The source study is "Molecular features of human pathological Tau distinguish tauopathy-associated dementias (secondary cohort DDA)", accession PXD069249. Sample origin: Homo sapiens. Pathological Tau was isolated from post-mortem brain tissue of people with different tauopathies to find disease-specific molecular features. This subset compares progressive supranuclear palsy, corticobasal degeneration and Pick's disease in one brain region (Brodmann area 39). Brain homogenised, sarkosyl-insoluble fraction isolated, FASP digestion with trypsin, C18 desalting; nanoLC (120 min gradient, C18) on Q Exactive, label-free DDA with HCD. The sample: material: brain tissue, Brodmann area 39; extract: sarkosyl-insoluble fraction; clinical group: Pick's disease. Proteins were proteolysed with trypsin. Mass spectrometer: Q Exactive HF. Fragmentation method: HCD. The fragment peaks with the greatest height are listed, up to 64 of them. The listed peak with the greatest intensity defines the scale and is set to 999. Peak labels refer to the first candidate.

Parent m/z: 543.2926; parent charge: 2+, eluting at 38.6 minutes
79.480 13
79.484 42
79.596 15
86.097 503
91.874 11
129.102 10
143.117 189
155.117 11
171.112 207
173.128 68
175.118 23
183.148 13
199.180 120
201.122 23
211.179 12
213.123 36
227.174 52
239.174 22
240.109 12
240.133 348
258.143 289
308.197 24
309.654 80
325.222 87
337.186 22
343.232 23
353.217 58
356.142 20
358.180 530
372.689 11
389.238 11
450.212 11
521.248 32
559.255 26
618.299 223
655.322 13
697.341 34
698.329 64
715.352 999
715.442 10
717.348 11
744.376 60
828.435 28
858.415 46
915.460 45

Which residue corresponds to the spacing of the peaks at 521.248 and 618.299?
They sit 97.051 apart, and that matches proline (P) (residue mass 97.053).

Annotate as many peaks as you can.
y1 (175.118), y3 (450.212), y4 (521.248), y5 (618.299), y5^2 (309.654), y6 (715.352), y6^2 (358.180), y7 (828.435), y8 (915.460), b2 (171.112), b3 (258.143), y6-H2O (697.341), y6-NH3 (698.329), b3-H2O (240.133), b4-H2O (353.217), a2 (143.117), int LS-CO (173.128), int LS (201.122), int LPP (308.197), L/I immonium (86.097)

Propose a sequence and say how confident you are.
GLSLPPAC[Propionamide]TR - 0.99

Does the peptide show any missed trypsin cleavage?
No site was missed.

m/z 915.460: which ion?
m/z 915.460 = y8; the last 8 residues (SLPPACTR), charge 1+.

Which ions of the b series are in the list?
b2 and b3.

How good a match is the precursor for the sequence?
+0.7 ppm, based on a calculated m/z of 543.2922.